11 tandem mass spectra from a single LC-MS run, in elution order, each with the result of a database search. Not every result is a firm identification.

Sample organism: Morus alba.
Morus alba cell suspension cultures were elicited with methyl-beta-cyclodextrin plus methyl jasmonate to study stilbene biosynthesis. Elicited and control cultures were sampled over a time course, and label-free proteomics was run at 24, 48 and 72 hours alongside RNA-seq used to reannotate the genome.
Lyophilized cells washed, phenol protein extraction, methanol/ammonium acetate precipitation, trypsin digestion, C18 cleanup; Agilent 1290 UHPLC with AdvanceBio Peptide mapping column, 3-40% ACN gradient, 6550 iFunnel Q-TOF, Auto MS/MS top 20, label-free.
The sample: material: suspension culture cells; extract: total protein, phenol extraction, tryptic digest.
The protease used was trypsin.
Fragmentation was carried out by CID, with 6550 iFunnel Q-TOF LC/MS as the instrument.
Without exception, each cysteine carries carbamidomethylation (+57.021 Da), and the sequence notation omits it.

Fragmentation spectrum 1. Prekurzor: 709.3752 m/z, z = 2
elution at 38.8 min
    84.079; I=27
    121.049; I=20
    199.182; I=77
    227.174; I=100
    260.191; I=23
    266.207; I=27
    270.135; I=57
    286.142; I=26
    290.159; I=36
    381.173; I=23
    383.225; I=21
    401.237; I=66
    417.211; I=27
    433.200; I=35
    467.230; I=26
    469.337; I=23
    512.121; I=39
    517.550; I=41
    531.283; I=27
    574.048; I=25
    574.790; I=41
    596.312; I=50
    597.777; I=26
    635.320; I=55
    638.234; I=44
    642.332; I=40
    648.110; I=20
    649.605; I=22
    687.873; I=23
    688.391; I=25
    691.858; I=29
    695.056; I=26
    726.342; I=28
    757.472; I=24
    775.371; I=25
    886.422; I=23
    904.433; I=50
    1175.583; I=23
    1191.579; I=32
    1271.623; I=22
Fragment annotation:
* 904.433 = y7+
* 1191.579 = y10+ +SSI
* 227.174 = b2+ +IL
* 401.237 = b4+ +SS
* 886.422 = y7-H2O+
* 383.225 = b4-H2O+
* 199.182 = a2+
* 84.079 = imm K-NH3
Peptide call: ILSSIEQKEEAK[+43.0058] (unlikely); or ILSSIEQK[+43.0058]EEAK (unlikely)
Localization is not certain.
Observed mass: 1416.736 Da

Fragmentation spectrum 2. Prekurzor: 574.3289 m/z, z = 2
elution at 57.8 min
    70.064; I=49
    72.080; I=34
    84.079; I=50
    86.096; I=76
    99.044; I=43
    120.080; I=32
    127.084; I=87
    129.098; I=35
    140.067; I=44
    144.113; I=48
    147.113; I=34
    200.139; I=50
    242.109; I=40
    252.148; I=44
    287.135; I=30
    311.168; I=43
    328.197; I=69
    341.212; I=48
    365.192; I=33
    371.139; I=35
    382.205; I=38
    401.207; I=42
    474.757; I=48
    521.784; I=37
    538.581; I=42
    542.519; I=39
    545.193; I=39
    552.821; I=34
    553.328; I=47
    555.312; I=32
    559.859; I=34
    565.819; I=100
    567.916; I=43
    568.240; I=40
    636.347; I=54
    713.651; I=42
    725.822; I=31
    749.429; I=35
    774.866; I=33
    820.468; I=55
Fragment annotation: none made
Peptide call: unassigned
Observed mass: 1146.643 Da

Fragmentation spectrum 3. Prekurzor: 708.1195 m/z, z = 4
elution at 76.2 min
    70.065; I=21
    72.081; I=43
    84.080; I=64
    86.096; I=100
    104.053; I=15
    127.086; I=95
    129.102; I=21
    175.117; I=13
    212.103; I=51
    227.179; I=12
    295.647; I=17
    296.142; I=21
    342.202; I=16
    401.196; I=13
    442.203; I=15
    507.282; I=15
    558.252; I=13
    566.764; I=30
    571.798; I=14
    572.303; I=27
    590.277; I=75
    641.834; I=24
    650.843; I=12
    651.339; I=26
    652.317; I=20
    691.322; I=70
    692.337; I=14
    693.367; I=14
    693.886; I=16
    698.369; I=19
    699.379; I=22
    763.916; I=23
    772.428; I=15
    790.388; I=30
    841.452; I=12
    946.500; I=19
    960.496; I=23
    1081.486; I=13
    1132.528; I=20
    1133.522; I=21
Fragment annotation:
* 590.277 = y6+
* 295.647 = y6++
* 691.322 = y7+ +T
* 790.388 = y8+ +V
* 1132.528 = y11+ +PNM
* 566.764 = y11++
* 652.317 = y12++ +K[+43.0058]
* 507.282 = b9++
* 571.798 = b10++ +E
* 650.843 = b12++ +GT
* 763.916 = b14++ +LL
* 129.102 = y1-H2O+
* 558.252 = y11-NH3++
* 641.834 = b12-H2O++
* 698.369 = b13-H2O++
* 946.500 = b17-NH3++
* 212.103 = internal PN
* 70.065 = imm P
* 72.081 = imm V
* 84.080 = imm K-NH3
* 86.096 = imm L/I
* 104.053 = imm M
* 1133.522 = y11+ M+1
Peptide call: ALNDHHVLLEGTLLK[+43.0058]PNMVTPGSDSK (possible)
Observed mass: 2828.449 Da

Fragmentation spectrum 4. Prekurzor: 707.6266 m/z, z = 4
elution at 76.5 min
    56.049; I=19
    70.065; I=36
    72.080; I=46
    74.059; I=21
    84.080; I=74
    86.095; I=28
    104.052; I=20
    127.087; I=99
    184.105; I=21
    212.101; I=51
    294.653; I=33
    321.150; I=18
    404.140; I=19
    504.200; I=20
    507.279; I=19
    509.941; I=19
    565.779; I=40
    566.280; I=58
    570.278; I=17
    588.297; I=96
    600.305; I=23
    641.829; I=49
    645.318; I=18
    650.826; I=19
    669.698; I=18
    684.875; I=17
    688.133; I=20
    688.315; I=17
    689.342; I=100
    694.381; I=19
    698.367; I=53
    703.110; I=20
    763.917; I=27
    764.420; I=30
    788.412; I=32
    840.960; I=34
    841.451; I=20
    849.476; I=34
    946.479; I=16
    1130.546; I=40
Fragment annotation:
* 74.059 = y1++ +K
* 588.297 = y6+
* 294.653 = y6++
* 689.342 = y7+ +T
* 788.412 = y8+ +V
* 1130.546 = y11+ +PNM
* 565.779 = y11++
* 764.420 = y14++ +LLK[+43.0058]
* 509.941 = y14+++
* 688.315 = b6+
* 507.279 = b9++ +VLL
* 600.305 = b11++ +EG
* 650.826 = b12++ +T
* 763.917 = b14++ +LL
* 849.476 = b15++ +K[+43.0058]
* 570.278 = y6-H2O+
* 641.829 = b12-H2O++
* 698.367 = b13-H2O++
* 840.960 = b15-NH3++
* 703.110 = precursor-H2O++++
* 184.105 = internal PN-CO
* 212.101 = internal PN
* 70.065 = imm P
* 72.080 = imm V
* 84.080 = imm K-NH3
* 86.095 = imm L/I
* 104.052 = imm M
Peptide call: ALNDHHVLLEGTLLK[+43.0058]PNMVTPGSEAK (possible)
Observed mass: 2826.477 Da

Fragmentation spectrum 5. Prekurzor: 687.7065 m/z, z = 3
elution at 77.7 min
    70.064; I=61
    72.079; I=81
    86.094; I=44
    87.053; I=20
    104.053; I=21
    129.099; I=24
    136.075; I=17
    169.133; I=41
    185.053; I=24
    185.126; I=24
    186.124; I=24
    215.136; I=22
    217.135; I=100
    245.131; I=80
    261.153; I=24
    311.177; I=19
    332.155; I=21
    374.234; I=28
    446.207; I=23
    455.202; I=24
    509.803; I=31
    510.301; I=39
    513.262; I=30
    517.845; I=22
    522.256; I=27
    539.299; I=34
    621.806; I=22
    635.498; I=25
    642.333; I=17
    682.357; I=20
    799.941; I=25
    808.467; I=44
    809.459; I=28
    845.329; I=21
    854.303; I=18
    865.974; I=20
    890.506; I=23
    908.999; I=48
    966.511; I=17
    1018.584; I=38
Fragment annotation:
* 808.467 = y7+
* 1018.584 = y9+ +PI
* 509.803 = y9++
* 908.999 = y17++
* 245.131 = b2+ +MI
* 446.207 = b4+ +SN
* 642.333 = b6+ +PV
* 799.941 = y15-NH3++
* 217.135 = a2+
* 70.064 = imm P
* 72.079 = imm V
* 86.094 = imm L/I
* 104.053 = imm M
* 510.301 = y9++ M+1
Peptide call: MISNPVNSTVPIASEVFKK (likely)
Observed mass: 2060.098 Da

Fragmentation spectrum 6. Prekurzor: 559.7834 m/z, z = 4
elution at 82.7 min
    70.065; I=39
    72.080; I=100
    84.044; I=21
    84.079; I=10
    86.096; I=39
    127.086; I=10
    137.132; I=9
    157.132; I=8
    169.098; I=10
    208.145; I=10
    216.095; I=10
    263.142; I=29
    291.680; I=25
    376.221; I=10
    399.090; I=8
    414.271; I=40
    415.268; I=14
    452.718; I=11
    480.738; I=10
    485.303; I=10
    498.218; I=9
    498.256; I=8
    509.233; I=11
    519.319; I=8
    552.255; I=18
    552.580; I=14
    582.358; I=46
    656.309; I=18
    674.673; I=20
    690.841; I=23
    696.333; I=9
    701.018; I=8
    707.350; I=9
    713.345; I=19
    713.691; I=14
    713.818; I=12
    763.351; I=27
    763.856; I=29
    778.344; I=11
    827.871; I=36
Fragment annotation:
* 414.271 = y4+
* 485.303 = y5+ +A
* 582.358 = y6+ +P
* 291.680 = y6++
* 70.065 = imm P
* 72.080 = imm V
* 84.044 = imm E-H2O
* 86.096 = imm L/I
Peptide call: VDTNSNLLTTITVDEPAPGLK + a potassium ion in place of a proton (+37.956 Da) (site open) (possible)
Observed mass: 2235.104 Da

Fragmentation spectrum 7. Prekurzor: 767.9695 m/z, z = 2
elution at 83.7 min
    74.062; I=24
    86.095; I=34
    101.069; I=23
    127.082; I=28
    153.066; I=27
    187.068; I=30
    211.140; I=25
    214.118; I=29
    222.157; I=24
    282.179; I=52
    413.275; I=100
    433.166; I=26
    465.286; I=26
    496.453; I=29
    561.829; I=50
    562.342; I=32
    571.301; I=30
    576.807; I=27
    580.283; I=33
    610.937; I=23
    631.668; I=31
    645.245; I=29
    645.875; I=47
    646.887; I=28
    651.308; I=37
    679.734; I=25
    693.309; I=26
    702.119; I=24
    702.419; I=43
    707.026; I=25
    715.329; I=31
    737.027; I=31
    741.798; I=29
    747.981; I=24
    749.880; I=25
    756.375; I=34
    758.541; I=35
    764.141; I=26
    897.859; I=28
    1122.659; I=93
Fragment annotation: none made
Peptide call: unassigned
Observed mass: 1533.924 Da

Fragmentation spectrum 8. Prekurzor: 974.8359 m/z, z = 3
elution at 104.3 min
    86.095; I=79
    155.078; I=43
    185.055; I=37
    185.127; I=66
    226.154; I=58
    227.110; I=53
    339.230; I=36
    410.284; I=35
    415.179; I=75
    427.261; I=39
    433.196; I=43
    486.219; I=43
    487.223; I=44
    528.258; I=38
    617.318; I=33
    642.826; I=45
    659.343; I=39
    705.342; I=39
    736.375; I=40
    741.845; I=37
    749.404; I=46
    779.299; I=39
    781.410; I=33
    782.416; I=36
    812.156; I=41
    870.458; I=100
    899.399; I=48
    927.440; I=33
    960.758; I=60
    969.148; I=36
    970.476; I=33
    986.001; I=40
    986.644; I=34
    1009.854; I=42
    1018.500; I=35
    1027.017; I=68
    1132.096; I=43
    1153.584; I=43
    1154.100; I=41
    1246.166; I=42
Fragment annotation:
* 433.196 = y4+
* 617.318 = y6+ +LA
* 870.458 = y9+ +PGV
* 899.399 = b10+
* 970.476 = b19++
* 1027.017 = b20++ +L
* 1153.584 = b23++ +PGV
* 415.179 = y4-H2O+
* 486.219 = y5-H2O+
* 782.416 = y15-H2O++
* 1018.500 = b20-NH3++
* 969.148 = precursor-NH3+++
* 86.095 = imm L/I
Peptide call: MSHISTGGGASLELLEGK[+43.0058]QLPGVLALDDA (unlikely)
Observed mass: 2921.486 Da

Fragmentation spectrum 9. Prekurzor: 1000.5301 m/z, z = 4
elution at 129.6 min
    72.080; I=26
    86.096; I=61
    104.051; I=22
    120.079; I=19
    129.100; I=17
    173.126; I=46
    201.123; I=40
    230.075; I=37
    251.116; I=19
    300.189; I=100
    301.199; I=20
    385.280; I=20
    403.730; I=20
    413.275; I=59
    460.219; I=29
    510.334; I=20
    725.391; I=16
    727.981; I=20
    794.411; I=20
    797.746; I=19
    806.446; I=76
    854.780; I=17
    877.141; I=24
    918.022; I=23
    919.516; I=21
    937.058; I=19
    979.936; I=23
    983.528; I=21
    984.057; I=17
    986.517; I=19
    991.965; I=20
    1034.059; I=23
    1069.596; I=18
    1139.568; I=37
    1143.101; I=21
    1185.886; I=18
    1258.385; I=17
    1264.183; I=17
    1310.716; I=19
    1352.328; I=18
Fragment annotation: none made
Peptide call: not identified
Observed mass: 3998.091 Da

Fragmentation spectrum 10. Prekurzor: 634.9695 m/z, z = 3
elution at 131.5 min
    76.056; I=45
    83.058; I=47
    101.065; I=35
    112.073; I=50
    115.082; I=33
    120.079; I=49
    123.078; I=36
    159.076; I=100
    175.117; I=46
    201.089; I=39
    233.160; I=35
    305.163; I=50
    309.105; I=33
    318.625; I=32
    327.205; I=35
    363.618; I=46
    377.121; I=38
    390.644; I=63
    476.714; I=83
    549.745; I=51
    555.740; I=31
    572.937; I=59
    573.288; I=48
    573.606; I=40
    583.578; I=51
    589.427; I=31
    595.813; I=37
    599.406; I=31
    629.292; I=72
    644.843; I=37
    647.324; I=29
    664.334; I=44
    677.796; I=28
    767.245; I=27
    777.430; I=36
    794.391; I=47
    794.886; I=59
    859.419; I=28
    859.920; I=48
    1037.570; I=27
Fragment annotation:
* 175.117 = y1+ +R
* 664.334 = y5+
* 777.430 = y6+ +I
* 1037.570 = y8+ +LF
* 794.391 = y13++
* 305.163 = y2-NH3+
* 159.076 = a2+
* 629.292 = precursor-NH3+++
* 120.079 = imm F
* 794.886 = y13++ M+1
Peptide call: DAEGQDVLLFIDNIFR with a calcium ion in place of two protons (+37.947 Da) (unlocalised) (possible)
Observed mass: 1901.887 Da

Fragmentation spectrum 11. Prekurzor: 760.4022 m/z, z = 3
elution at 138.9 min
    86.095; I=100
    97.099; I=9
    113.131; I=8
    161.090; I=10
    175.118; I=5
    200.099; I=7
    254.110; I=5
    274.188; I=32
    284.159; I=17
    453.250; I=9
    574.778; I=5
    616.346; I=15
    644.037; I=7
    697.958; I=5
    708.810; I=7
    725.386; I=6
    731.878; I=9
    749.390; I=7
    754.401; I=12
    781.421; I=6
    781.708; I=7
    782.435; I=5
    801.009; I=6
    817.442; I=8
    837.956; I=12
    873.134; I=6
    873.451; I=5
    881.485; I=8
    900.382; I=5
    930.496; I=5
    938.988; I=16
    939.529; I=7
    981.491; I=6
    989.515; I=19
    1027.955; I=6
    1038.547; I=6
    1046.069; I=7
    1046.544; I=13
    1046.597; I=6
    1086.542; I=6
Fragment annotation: none made
Peptide call: unknown
Observed mass: 2278.185 Da